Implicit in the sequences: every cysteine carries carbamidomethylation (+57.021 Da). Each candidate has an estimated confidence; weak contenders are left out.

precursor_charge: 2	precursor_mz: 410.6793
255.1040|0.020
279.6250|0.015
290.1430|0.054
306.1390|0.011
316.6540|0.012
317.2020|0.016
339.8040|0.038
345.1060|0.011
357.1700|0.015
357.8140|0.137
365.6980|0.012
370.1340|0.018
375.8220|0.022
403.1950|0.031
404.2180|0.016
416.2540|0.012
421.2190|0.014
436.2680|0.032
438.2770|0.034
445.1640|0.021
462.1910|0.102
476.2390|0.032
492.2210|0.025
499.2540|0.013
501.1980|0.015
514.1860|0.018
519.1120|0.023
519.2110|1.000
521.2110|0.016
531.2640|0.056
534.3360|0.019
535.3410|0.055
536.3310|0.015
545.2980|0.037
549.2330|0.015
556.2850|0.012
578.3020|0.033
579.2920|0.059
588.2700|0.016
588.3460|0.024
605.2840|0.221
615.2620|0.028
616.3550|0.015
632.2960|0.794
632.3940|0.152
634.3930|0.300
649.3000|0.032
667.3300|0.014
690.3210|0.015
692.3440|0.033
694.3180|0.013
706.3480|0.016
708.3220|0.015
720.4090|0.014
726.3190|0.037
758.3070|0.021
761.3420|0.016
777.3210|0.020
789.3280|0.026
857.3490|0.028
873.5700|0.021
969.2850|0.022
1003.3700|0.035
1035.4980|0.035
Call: GMLGGDDR
How sure: almost certain, 98%
Modifications: none
Molecular formula: C31H53N11O13S
Calculated mass: 819.3545 Da
Mass error: -12.7 ppm
Explained intensity: 50%
Bond coverage: 4 of 7
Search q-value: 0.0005
Source protein: Plectin/eS10 N-terminal domain-containing protein (PDIGIT_LOCUS1496, A0A9W4XQ23)
Residues: 189-196
Species: Periconia digitata
Neutral mass: 819.344 Da
Order not fixed by the main ion series: G1-M2, G5-D6, D7-R8
Matched peaks: 290.1430 is y2 +DR, 462.1910 is y4 +GD, 519.2110 is y5 +G, 632.2960 is y6 +L, 316.6540 is y6(2+), 445.1640 is y4-NH3, 501.1980 is y5-H2O, 615.2620 is y6-NH3

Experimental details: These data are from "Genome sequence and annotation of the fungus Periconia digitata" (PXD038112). Species: Periconia digitata. Sample conditions: strain: Y3 (CNCM I-4278); material: mycelium. Protein digestion was performed with trypsin. Instrument of acquisition: timsTOF Pro.